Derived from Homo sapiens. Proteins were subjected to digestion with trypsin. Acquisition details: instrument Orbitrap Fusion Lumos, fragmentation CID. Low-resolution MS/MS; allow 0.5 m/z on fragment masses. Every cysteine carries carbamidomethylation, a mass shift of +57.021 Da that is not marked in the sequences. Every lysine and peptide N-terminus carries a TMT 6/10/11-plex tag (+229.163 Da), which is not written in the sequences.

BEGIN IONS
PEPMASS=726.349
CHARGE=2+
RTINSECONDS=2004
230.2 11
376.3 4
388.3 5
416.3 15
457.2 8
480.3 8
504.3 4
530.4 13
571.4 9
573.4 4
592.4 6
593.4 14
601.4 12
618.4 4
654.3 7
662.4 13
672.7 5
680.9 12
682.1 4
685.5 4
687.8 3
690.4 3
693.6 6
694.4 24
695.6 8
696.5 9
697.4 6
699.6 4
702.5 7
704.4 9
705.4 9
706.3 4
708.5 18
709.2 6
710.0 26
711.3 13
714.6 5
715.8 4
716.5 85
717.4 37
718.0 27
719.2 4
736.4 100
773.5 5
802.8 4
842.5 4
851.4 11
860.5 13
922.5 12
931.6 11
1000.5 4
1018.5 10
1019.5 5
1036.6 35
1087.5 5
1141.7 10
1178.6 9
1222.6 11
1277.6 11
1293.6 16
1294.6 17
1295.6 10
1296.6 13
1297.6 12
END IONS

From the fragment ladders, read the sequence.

For the precursor at m/z 726.349 in charge state 2+, the neutral mass is 1450.683 Da.

The y-ion series, read from the C-terminus, with a start of 19.018 (water plus a proton):
y ion 592.4: +573.4 = a gap (residues unknown)
y ion 736.4: +144.0 = a gap consistent with G + S
y ion 851.4: +115.0 = D
y ion 922.5: +71.1 = A
y ion 1036.6: +114.1 = N
Delta (MH+ - last y): 415.1 = W with the terminal +229.16

Start at 1.007 (a proton) and follow the b series from the N-terminus:
b1 416.3: +415.3 = W with the terminal +229.16
b2 530.4: +114.1 = N
b3 601.4: +71.0 = A
b4 716.5: +115.1 = D
b5 773.5: +57.0 = G
b6 860.5: +87.0 = S
b7 931.6: +71.1 = A
b8 1018.5: +86.9 = S
b9 1178.6: +160.1 = C(+57.02)
b10 1277.6: +99.0 = V
Final b -> MH+ less water: 156.1 = R

Matched to WNADGSASCVR, 1450.683 Da calc.

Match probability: 99%
Peak identities: {"y5": 592.4, "y7": 736.4, "y8": 851.4, "y9": 922.5, "y10": 1036.6, "b1": 416.3, "b2": 530.4, "b3": 601.4, "b4": 716.5, "b5": 773.5, "b6": 860.5, "b7": 931.6, "b8": 1018.5, "b9": 1178.6, "b10": 1277.6, "y4-NH3": 504.3, "y6-NH3": 662.4, "b4-NH3": 699.6, "b6-H2O": 842.5, "b8-H2O": 1000.5, "a1": 388.3, "a3": 573.4}